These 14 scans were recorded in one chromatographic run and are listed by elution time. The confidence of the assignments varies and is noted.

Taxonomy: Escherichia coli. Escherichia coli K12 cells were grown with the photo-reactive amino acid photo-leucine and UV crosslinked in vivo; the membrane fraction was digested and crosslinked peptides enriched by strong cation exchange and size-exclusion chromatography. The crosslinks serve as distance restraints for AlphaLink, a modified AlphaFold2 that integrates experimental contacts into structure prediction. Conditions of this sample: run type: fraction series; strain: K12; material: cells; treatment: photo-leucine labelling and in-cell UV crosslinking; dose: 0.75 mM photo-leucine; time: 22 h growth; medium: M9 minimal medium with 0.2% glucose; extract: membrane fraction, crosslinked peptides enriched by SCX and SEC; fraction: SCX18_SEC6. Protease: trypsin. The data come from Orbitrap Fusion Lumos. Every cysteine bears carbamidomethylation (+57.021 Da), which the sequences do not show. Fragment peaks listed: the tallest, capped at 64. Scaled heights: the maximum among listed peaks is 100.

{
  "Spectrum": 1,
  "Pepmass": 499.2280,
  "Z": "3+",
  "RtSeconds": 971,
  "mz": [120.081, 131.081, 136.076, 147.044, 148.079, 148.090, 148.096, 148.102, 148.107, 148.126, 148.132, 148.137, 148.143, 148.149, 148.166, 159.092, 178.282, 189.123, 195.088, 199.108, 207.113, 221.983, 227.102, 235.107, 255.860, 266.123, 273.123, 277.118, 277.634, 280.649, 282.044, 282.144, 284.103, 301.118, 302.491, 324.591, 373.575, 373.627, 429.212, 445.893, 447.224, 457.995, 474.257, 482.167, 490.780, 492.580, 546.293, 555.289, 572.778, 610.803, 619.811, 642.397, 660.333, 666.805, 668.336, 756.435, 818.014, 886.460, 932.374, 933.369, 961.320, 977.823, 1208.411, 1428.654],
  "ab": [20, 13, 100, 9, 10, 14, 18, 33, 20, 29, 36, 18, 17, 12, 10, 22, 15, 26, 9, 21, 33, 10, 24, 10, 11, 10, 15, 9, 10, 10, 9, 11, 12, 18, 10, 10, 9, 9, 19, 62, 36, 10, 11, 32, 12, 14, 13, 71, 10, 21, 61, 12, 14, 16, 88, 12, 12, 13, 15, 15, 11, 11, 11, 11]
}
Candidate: unassigned
Neutral mass: 1494.662 Da

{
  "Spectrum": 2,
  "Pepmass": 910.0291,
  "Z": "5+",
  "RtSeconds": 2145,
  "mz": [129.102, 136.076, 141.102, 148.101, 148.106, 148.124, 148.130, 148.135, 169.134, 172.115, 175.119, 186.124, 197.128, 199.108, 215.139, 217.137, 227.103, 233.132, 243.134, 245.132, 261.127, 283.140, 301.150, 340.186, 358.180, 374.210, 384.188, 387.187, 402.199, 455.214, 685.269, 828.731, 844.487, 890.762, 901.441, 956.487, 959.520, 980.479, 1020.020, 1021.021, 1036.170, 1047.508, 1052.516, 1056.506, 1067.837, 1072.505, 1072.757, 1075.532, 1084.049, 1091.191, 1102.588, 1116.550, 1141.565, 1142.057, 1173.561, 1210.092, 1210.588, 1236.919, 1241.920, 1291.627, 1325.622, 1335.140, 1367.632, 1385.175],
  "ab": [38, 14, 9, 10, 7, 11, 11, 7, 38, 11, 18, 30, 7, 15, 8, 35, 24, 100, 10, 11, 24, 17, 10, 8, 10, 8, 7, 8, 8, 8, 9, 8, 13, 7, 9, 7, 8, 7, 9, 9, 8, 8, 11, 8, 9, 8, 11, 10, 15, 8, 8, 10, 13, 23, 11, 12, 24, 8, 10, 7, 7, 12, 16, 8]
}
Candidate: M[Oxidation]ILTDGKPEIDDDTGLVSYHDQQGNAMQINRDDVSQIIER 40% or MILTDGKPEIDDDTGLVSYHDQQGNAM[Oxidation]QINRDDVSQIIER 20%
Neutral mass: 4545.109 Da
Marked peaks, assuming the first: {"175.119": "y1", "844.487": "y7", "959.520": "y8", "261.127": "b2", "374.210": "b3", "197.128": "b2-CH4SO", "233.132": "a2", "301.150": "int. DGK", "340.186": "int. PEI", "387.187": "int. LTDG", "402.199": "int. TDGK", "455.214": "int. PEID", "685.269": "int. PEIDDD", "136.076": "immonium Y"}

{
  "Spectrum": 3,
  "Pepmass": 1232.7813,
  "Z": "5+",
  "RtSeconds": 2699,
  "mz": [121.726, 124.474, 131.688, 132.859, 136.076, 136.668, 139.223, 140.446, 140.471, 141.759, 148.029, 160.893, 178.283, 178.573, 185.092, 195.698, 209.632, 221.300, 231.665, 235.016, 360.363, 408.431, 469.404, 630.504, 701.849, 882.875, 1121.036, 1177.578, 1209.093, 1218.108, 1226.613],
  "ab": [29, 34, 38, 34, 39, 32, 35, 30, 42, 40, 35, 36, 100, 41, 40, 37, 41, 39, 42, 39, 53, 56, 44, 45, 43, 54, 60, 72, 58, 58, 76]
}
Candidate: unidentified
Neutral mass: 6158.870 Da

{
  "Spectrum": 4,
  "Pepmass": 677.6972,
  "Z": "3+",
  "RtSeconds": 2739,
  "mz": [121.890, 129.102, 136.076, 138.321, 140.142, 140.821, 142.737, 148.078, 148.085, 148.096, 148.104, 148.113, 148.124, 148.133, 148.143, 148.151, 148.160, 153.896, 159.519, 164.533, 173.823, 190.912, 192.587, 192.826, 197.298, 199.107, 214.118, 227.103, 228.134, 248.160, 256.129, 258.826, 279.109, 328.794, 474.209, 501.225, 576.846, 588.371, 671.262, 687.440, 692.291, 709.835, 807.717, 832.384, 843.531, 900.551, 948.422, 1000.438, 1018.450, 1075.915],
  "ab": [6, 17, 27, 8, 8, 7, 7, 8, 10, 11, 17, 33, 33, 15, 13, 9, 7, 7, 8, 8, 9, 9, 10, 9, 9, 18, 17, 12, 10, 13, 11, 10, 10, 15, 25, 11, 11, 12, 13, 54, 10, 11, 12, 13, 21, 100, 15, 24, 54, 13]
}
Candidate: no confident match
Neutral mass: 2030.070 Da

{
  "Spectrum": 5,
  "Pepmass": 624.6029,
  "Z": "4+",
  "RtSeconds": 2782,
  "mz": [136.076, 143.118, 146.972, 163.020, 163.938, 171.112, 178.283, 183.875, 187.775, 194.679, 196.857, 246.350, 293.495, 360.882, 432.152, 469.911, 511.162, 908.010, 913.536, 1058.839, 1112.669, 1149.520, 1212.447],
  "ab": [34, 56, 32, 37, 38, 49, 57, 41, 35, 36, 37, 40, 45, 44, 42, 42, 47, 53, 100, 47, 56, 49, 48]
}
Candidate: GIIYHVDATQSVGKLPIDLSQLK 60%
Neutral mass: 2494.382 Da
Marked peaks: {"913.536": "y8", "171.112": "b2", "143.118": "a2", "136.076": "immonium Y"}

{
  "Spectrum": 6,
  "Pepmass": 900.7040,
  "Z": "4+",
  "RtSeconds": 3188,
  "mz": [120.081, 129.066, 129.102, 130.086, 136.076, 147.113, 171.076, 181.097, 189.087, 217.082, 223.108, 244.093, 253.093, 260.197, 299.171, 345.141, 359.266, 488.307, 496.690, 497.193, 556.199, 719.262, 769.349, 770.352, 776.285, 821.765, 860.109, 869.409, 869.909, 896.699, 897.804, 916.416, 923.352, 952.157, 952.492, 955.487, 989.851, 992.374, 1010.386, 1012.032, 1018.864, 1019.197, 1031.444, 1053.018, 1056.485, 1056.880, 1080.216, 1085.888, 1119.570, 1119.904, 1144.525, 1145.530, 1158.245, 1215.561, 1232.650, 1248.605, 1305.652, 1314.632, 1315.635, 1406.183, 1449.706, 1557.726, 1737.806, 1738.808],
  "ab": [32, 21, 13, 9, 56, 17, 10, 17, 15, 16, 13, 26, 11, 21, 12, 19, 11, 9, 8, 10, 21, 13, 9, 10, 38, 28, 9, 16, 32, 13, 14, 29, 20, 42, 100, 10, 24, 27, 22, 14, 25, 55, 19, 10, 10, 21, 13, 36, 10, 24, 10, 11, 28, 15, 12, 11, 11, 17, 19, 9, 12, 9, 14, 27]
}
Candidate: GADTSNSIYIDGIRDIGSVSRDTFNTEQVEVIK 90%
Mods: none; Neutral mass: 3598.787 Da
Marked peaks: {"147.113": "y1", "260.197": "y2", "359.266": "y3", "488.307": "y4", "821.765": "y22+++", "860.109": "y23+++", "897.804": "y24+++", "952.157": "y25+++", "989.851": "y26+++", "1018.864": "y27+++", "1056.880": "y28+++", "1085.888": "y29+++", "1119.570": "y30+++", "129.066": "b2", "244.093": "b3", "345.141": "b4", "129.102": "y1-H2O", "130.086": "y1-NH3", "120.081": "immonium F", "136.076": "immonium Y", "952.492": "y25+++ M+1", "1019.197": "y27+++ M+1", "1119.904": "y30+++ M+1"}

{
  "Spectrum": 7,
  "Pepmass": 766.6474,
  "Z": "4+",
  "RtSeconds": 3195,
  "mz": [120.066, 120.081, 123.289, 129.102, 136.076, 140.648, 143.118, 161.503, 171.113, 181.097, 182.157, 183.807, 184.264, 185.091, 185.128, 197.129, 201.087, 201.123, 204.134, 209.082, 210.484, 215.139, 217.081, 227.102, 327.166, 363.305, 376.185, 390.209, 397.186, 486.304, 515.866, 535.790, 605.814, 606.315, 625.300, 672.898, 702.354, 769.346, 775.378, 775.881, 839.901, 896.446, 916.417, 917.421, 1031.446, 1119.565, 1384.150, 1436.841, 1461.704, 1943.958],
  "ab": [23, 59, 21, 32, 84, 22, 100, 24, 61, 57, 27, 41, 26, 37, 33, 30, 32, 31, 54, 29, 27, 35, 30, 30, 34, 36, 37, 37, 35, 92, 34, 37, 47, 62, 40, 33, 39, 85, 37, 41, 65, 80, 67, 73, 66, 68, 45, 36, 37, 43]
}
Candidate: MTISVEGKELALLEGMEISGKSDLVNDGK 60%
Neutral mass: 3062.560 Da
Marked peaks: {"204.134": "y2", "1119.565": "y11", "775.378": "y15++", "839.901": "y16++", "896.446": "y17++", "129.102": "y1-H2O", "775.881": "y15++ M+1"}

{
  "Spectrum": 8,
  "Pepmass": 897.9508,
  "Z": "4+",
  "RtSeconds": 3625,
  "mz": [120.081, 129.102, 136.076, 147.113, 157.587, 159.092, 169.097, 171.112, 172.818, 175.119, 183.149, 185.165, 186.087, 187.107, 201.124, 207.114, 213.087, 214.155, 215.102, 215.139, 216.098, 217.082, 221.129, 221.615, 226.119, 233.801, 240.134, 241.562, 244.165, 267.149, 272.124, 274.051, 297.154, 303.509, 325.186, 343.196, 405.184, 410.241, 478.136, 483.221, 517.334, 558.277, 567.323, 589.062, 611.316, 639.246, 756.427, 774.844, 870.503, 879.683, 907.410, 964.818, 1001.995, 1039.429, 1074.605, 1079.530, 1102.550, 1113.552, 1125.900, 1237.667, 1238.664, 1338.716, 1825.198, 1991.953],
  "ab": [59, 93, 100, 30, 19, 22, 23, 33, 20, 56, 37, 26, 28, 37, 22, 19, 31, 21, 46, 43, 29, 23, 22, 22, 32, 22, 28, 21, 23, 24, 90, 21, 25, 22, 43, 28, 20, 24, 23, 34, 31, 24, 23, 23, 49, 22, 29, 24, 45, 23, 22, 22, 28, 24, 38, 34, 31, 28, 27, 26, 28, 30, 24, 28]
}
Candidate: VDGVFTADPAKDPTATMYEQLTYSEVLEKELK 90%
Mods: none; Neutral mass: 3587.774 Da
Marked peaks: {"147.113": "y1", "517.334": "y4", "1074.605": "y9", "1237.667": "y10", "1338.716": "y11", "215.102": "b2", "272.124": "b3", "129.102": "y1-H2O", "1079.530": "y18-NH3++", "187.107": "a2", "325.186": "int. QLT-H2O", "343.196": "int. QLT", "120.081": "immonium F", "136.076": "immonium Y", "1238.664": "y10 M+1"}

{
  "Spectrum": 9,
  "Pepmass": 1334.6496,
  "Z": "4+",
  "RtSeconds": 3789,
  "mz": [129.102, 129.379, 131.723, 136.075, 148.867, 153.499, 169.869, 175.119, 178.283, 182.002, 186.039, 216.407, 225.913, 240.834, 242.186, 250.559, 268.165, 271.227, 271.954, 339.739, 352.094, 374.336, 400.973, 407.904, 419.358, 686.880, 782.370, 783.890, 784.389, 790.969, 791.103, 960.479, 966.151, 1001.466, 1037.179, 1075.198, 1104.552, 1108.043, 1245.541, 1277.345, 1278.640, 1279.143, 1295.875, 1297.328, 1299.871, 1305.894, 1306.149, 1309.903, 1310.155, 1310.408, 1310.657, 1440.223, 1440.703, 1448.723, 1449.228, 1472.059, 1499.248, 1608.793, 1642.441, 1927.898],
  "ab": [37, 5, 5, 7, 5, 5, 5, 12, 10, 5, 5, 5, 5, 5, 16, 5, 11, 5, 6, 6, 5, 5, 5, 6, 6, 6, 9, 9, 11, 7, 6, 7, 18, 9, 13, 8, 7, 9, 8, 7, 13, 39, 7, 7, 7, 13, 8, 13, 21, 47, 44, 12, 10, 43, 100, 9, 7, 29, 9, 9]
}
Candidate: none found
Neutral mass: 5334.569 Da

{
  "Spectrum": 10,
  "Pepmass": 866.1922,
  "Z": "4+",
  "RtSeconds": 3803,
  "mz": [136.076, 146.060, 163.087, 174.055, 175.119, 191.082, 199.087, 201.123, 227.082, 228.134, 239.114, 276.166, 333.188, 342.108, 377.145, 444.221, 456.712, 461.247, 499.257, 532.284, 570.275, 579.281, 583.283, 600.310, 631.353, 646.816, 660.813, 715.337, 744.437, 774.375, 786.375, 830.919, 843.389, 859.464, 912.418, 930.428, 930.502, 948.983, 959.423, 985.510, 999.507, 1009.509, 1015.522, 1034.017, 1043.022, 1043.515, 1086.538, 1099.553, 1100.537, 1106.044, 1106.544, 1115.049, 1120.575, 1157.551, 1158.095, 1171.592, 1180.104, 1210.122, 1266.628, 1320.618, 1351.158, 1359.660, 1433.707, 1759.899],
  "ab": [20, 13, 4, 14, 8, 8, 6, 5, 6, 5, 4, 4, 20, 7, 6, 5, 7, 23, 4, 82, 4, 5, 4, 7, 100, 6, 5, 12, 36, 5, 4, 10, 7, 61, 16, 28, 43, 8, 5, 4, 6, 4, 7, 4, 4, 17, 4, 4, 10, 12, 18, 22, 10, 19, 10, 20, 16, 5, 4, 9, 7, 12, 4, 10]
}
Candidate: unidentified
Neutral mass: 3460.740 Da

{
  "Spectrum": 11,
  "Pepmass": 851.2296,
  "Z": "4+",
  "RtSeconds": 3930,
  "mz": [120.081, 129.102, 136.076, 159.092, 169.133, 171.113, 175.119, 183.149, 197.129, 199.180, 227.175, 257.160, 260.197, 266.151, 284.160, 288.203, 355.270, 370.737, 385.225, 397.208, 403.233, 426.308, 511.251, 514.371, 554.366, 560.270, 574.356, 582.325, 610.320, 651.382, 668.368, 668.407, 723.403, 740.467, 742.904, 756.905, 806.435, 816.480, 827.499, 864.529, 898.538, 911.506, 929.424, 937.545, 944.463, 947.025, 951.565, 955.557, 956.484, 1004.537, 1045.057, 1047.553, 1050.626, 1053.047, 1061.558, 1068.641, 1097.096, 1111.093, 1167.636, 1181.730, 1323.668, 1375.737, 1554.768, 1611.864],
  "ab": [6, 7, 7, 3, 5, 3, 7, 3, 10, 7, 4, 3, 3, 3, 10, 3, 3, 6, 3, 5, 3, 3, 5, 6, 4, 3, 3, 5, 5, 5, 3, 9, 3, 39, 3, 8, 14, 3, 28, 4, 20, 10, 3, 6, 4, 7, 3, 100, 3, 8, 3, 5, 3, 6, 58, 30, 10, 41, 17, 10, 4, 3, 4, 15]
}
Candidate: unknown
Neutral mass: 3400.889 Da

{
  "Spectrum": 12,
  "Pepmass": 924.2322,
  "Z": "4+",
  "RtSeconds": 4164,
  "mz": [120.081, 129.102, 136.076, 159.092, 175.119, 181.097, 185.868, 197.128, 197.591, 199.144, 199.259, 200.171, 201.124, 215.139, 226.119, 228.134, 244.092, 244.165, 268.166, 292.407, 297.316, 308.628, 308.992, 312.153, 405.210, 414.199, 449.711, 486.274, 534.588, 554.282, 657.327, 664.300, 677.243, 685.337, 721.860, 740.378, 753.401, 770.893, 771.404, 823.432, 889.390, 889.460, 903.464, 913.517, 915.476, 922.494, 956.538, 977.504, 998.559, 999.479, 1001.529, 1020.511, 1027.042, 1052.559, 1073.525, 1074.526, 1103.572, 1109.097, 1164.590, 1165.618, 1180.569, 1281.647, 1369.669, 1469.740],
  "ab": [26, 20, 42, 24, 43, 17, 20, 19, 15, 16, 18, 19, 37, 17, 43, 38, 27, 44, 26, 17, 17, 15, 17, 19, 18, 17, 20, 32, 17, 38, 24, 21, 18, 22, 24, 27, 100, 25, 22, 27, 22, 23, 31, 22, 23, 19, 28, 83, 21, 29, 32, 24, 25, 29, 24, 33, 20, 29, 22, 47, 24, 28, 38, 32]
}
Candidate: unassigned
Neutral mass: 3692.900 Da

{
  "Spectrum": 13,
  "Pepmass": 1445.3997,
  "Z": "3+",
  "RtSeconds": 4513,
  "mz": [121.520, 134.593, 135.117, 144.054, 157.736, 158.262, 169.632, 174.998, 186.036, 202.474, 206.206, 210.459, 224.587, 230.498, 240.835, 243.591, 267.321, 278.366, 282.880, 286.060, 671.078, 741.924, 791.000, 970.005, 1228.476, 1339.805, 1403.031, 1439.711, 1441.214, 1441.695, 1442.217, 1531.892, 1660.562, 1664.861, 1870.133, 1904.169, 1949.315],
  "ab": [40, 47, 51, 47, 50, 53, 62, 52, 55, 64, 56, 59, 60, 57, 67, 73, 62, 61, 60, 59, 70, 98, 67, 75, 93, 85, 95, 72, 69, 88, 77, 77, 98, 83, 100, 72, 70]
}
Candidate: unidentified
Neutral mass: 4333.177 Da

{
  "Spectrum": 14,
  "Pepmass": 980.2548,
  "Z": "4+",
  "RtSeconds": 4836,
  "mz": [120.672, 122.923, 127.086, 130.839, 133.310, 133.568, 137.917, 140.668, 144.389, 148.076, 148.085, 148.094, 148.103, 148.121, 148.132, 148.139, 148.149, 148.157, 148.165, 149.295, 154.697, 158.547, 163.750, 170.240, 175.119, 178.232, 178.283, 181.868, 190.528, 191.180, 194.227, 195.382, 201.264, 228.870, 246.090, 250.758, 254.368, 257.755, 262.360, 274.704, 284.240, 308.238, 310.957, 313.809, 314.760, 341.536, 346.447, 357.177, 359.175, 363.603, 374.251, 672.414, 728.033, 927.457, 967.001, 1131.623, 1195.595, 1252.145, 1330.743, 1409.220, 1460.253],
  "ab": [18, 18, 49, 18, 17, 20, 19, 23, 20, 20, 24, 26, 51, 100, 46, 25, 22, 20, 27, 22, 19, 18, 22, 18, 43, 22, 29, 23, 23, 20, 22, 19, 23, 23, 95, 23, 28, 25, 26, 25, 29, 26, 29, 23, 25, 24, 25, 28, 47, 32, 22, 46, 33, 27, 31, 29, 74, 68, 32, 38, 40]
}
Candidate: no reliable match
Neutral mass: 3916.990 Da